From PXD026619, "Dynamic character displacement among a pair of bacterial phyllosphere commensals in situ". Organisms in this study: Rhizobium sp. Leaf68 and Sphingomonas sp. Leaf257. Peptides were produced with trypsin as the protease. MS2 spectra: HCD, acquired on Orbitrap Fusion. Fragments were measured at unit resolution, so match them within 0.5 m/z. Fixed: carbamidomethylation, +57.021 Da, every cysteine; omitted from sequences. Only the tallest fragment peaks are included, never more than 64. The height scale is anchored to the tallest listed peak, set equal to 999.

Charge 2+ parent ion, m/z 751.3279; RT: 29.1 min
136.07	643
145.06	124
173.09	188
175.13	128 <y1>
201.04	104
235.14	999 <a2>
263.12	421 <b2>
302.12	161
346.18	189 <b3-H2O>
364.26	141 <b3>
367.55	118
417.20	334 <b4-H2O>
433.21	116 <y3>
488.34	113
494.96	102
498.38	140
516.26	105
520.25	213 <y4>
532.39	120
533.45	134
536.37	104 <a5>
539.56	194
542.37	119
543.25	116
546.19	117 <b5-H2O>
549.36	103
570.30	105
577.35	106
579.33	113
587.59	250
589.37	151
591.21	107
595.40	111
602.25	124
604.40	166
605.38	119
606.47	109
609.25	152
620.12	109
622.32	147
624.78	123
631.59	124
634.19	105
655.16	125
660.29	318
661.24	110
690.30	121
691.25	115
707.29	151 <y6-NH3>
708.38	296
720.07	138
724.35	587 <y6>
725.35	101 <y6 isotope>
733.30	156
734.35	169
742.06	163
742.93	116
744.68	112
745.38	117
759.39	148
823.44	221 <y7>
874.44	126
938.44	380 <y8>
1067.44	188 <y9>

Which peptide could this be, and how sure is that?
1. YVTAEDVGM(+15.99)SEER - high